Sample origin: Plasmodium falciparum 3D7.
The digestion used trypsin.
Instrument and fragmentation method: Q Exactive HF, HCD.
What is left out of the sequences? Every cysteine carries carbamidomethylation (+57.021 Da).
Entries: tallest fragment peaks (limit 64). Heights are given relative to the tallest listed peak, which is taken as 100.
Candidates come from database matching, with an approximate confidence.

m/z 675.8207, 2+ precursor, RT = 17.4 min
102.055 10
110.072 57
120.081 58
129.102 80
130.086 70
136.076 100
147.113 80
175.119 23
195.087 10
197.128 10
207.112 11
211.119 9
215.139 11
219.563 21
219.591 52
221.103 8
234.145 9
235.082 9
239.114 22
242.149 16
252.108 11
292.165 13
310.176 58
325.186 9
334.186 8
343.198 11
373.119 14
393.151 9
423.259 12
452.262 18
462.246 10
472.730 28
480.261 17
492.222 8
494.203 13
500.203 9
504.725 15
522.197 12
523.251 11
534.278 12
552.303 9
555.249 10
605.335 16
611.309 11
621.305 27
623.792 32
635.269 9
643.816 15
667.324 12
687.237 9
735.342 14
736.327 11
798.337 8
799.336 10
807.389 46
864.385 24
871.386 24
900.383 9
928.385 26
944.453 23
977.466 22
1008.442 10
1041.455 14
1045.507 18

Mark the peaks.
y1 147.113 | y2 310.176 | y3 423.259 | y4 552.303 | y5 667.324 | y7 871.386 | y8 1008.442 | y8²⁺ 504.725 | y9²⁺ 555.249 | b3 242.149 | b4 343.198 | b5 480.261 | b8 799.336 | b9 928.385 | b10 1041.455 | y1-H2O 129.102 | y1-NH3 130.086 | y2-H2O 292.165 | y7-CH4SO 807.389 | y8-CH4SO²⁺ 472.730 | y9-CH4SO²⁺ 523.251 | b4-H2O 325.186 | b5-H2O 462.246 | b8-CH4SO 735.342 | b9-CH4SO 864.385 | b10-CH4SO 977.466 | a5 452.262 | a9 900.383 | HG internal 195.087 | IT-H2O internal 197.128 | TH-CO internal 211.119 | IT internal 215.139 | TH-H2O internal 221.103 | TH internal 239.114 | imm. E 102.055 | imm. H 110.072 | imm. Y 136.076

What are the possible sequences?
AGITHGM(+15.99)DELYK
Conf.: very strong